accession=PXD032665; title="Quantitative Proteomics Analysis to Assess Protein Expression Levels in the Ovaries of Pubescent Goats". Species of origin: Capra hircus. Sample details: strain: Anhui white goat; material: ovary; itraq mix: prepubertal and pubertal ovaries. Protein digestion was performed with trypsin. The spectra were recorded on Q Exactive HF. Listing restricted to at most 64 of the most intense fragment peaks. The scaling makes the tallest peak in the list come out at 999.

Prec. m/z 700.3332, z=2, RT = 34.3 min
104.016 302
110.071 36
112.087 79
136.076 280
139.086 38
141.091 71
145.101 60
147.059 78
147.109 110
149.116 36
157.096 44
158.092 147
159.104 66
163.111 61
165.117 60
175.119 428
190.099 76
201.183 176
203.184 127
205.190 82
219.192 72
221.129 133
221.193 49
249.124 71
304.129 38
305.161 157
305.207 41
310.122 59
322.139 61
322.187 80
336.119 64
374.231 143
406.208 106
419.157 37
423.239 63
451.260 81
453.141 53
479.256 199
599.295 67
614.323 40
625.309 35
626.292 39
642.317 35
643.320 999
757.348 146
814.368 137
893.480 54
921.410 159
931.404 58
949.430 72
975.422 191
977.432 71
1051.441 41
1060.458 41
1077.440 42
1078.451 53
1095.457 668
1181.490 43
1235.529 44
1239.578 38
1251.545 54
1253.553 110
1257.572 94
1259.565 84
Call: [iTRAQ8plex]-C[Propionamide]YDGYTFR (90%)
Modified residues: an iTRAQ 8-plex tag on the N-terminus and propionamide on C1
Matched intensity: 50%
Bond coverage: 7 of 7
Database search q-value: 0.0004
Peak identities: 643.320 (y5+), 175.119 (y1+), 136.076 (immonium Y), 479.256 (b1+), 921.410 (y7+), 305.161 (y2-NH3+), 158.092 (y1-NH3+), 757.348 (b3+), 814.368 (b4+), 221.129 (int(TF-CO)), 406.208 (y3-NH3+), 451.260 (a1+), 322.187 (y2+), 112.087 (immonium R-NH3), 249.124 (int(TF)), 977.432 (b5+), 336.119 (int(YDG)), 423.239 (y3+), 322.139 (int(GYT)), 614.323 (a2+), 626.292 (y5-NH3+), 304.129 (int(GYT-H2O)), 625.309 (y5-H2O+), 642.317 (b2+)